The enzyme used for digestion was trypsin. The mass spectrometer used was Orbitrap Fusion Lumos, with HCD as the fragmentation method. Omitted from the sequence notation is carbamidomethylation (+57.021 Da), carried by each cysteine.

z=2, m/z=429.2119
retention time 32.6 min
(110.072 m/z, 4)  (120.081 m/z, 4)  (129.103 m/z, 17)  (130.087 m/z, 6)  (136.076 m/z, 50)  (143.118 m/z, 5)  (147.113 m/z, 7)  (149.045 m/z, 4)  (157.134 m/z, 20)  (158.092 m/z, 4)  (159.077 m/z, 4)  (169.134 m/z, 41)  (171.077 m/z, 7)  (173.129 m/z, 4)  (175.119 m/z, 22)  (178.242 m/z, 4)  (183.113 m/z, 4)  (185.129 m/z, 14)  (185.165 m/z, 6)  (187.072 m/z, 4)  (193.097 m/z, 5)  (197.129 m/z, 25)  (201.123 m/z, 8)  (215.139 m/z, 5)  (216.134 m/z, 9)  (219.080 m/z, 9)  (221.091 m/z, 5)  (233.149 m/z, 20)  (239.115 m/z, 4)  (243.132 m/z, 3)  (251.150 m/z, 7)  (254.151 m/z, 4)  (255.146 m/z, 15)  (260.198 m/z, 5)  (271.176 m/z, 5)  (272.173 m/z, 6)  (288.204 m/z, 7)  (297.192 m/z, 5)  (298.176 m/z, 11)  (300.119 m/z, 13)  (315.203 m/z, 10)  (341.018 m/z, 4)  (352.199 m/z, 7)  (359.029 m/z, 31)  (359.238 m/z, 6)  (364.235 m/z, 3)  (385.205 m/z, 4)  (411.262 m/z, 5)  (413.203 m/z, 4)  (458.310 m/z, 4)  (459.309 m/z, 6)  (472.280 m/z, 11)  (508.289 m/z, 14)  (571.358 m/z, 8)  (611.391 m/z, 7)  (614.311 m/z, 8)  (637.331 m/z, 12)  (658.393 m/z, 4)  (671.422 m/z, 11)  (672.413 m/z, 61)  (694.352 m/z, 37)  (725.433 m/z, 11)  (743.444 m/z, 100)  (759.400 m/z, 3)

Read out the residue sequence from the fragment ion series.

With a charge of 2+, the precursor at m/z 429.2119 amounts to 856.409 Da as a neutral molecule.

y ions, from the C-terminus, starting at water plus a proton (19.018):
y1 175.119: +156.101 = R
y2 288.204: +113.085 = L/I
y4 508.289: +220.085 = perhaps G + Y (order unknown)
y5 637.331: +129.042 = E
y6 694.352: +57.021 = G
From the last y ion up to MH+: 163.06 = Y

So far the sequence reads YGE[220.085]LR, with masses in place of the unread parts. L = Leu or Ile.

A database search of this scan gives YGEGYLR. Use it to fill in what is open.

The gap of 220.085 is GY, calculated 220.085.
Whole peptide: calculated 856.408 Da, measured 856.409.

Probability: 99%
Fragment assignments: 175.12 (y1), 288.20 (y2), 508.29 (y4), 637.33 (y5), 694.35 (y6), 221.09 (b2), 158.09 (y1-NH3), 271.18 (y2-NH3), 193.10 (a2), 136.08 (imm(Y))